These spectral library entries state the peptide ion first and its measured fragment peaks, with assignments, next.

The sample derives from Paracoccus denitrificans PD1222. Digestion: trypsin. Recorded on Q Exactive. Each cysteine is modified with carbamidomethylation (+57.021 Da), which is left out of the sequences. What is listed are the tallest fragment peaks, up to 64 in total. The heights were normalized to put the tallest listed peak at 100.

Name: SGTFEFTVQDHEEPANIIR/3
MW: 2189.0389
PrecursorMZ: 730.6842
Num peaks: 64
159.077 8 internal GT
175.119 46 y1
200.103 45
201.088 17
201.124 11 internal TV
203.119 21
218.114 20 a3
221.128 63 internal TF-CO
228.098 47 b3-H2O
228.134 8 internal VQ
231.113 26 internal TF-H2O
244.093 11 internal QD
246.109 67 b3
249.124 57 internal TF
251.103 53
277.119 48 internal FE
279.098 41
288.134 10
288.203 11 y2
315.130 10
342.145 9
347.172 40
350.135 14
360.157 25 internal TFE-H2O
375.167 27 b4-H2O
378.167 14 internal TFE
424.187 8 internal FEF
478.278 12
479.280 14
504.209 20 b5-H2O
522.220 11 b5
539.787 22 y9(2+)
597.298 13 y10(2+)
652.326 19 y11-H2O(2+)
652.819 26 y11-NH3(2+)
661.330 14 y11(2+)
665.345 14
683.420 100 y6
710.866 35 y12(2+)
761.384 58 y13(2+)
765.388 25
766.391 43
767.392 47
812.464 47 y7
825.917 12 y14-H2O(2+)
826.417 19 y14-H2O(2+) 13C
834.920 92 y14(2+)
857.378 11
865.455 13
866.463 16
890.441 27 y15-H2O(2+)
899.443 56 y15(2+)
941.506 44 y8
972.973 28 y16(2+)
979.498 14
980.506 26
981.512 28
986.425 15
1078.564 45 y9
1109.544 16
1181.590 17
1187.594 11
1193.589 31 y10
1321.653 26 y11
Posterior probability: 0.99

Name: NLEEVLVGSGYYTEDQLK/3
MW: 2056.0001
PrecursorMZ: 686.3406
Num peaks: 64
143.118 21
147.113 26 y1
153.103 41
157.134 40
171.113 16
175.120 49
183.078 10
183.113 22
185.129 41
185.165 27
193.098 17
197.129 27
200.140 74 a2
201.106 32
201.124 17
211.108 10 b2-NH3
213.160 21
215.140 57
217.083 17
218.150 17
226.119 24
228.135 49 b2
229.119 9
243.134 17
259.093 21
260.197 9 y2
286.176 19
288.203 16
299.139 9
330.168 15
340.151 23 b3-NH3
342.203 20 internal EVL
355.163 8
357.175 17 b3
357.214 28 internal LVGS
358.162 20 internal EEV
370.245 14 y3-H2O
371.231 9 y3-NH3
387.270 10
388.258 24 y3
471.244 15 internal LEEV
486.217 35 b4
501.322 66
503.285 27 y4
585.291 41 b5
588.311 27
610.962 15
614.399 21
632.326 32 y5
671.420 81
681.350 17 b6-NH3
698.370 29 b6
733.374 100 y6
742.458 92
802.890 15
854.463 9 b8
871.501 40
892.455 25
896.438 95 y7
915.440 19 y16(2+)
1029.512 17
1059.494 15 y8
1116.523 22 y9
1260.577 35 y11
Posterior probability: 0.99